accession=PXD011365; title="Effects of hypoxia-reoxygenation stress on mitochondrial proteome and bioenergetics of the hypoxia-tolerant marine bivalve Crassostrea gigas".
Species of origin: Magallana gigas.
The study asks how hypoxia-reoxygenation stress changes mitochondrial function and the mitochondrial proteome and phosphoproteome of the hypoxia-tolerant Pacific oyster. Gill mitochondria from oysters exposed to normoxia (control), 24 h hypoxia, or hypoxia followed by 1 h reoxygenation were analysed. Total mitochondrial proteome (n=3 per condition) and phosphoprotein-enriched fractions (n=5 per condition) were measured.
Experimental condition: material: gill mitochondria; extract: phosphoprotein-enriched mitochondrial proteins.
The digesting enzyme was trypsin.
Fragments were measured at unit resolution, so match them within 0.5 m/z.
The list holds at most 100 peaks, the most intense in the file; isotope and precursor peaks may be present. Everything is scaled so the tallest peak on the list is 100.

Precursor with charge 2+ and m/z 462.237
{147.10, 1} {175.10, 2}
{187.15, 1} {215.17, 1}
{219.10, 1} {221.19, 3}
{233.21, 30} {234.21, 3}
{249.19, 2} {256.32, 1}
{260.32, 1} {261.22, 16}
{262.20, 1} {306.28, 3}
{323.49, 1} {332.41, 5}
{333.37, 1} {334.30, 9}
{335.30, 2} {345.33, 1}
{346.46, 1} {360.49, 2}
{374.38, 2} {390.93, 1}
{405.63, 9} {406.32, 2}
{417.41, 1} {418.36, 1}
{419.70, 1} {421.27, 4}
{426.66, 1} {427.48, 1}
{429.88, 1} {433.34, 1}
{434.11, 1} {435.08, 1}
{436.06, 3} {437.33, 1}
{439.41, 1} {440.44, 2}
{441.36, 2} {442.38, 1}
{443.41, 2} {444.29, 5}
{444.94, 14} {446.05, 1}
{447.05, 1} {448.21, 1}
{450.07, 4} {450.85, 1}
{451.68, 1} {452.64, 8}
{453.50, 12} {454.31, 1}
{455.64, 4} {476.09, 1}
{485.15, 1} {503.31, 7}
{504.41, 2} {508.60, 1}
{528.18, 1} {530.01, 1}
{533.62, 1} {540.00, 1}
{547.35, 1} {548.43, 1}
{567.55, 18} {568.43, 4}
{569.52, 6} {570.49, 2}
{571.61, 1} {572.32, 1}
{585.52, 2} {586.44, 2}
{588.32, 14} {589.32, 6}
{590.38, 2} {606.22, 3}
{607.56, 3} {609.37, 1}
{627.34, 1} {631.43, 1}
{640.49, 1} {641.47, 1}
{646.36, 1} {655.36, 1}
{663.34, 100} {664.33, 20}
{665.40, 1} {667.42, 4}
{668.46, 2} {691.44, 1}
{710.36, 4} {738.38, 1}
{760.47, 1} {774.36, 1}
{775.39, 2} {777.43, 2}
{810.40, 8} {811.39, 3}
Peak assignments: 503.31: y4, 663.34: y5 +C(+57.02), 332.41: y5(2+), 810.40: y6 +F, 405.63: y6(2+), 261.22: b2 +LF, 421.27: b3 +C(+57.02), 664.33: b5 +EN, 233.21: a2, 453.50: prec-H2O(2+), 504.41: y4 13C, 665.40: b5 13C, 811.39: y6 13C
Peptide: LFC(+57.02)ENIK (almost certain, 99%)
Mods: carbamidomethylation on C3 | Molecular formula: C41H66N10O12S | Calculated mass: 922.4582 Da | Share of listed intensity explained: 52% | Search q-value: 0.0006 | Precursor neutral mass: 922.459 Da